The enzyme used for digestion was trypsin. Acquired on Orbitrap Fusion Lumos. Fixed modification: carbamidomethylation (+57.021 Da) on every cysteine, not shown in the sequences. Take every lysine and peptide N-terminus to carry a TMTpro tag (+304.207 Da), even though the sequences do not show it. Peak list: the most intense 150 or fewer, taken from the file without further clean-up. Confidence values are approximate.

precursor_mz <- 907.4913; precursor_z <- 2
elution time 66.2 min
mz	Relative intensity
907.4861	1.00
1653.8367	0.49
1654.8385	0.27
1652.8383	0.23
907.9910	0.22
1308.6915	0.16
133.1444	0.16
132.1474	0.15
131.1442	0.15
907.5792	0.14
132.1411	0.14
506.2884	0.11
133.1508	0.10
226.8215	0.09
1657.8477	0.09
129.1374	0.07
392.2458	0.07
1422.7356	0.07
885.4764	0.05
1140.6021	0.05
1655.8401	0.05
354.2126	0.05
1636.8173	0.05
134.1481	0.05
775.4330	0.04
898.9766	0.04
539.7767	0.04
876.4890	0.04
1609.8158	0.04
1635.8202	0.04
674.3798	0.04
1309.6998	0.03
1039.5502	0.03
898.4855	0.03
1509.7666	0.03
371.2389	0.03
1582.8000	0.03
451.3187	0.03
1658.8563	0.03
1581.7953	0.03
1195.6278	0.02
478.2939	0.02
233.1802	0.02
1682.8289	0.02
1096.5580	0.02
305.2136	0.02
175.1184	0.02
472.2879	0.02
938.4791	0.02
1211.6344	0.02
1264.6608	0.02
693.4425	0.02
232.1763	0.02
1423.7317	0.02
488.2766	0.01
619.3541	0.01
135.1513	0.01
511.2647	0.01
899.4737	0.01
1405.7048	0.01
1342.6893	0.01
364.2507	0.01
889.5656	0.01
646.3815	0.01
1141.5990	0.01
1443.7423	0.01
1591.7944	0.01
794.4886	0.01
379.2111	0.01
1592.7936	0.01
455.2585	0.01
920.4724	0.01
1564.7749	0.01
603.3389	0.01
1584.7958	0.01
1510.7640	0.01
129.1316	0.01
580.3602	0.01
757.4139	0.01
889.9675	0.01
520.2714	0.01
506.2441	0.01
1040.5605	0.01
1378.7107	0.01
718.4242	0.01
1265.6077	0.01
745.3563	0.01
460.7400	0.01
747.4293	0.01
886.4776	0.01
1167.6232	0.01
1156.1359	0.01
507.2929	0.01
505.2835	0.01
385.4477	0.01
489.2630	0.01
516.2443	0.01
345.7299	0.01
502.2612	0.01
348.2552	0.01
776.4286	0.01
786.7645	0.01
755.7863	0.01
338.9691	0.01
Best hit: SNPATYTGVFTPVR [firm]
Precursor error: -0.8 ppm; Observed mass: 1812.968 Da
Labelled peaks: reporter ion at 129.1316, reporter ion at 129.1374, reporter ion at 131.1442, reporter ion at 132.1411, reporter ion at 132.1474, reporter ion at 133.1444, reporter ion at 133.1508, reporter ion at 134.1481, reporter ion at 135.1513, y1 at 175.1184, tag ion at 305.2136, y3-NH3 at 354.2126, a1 at 364.2507, y3 at 371.2389, b1 at 392.2458, y4-NH3 at 455.2585, y4 at 472.2879, a2 at 478.2939, b2-H2O at 488.2766, b2-NH3 at 489.2630, b2 at 506.2884, b2 iso1 at 507.2929, b3 at 603.3389, y5 at 619.3541, a4 at 646.3815, b4 at 674.3798, y6 at 718.4242, a5 at 747.4293, b5-H2O at 757.4139, b5 at 775.4330, y8 at 876.4890, p-H2O^2 at 898.4855, p-NH3^2 at 898.9766, p-NH3^2 iso1 at 899.4737, p^2 at 907.4861, p^2 iso1 at 907.9910, b6-H2O at 920.4724, b6 at 938.4791, b8 at 1096.5580, y10 at 1140.6021, y10 iso1 at 1141.5990, a9 at 1167.6232, b9 at 1195.6278, y11 at 1211.6344, y12 at 1308.6915, y12 iso1 at 1309.6998, b10 at 1342.6893, y13-NH3 at 1405.7048, y13 at 1422.7356, y13 iso1 at 1423.7317, b11 at 1443.7423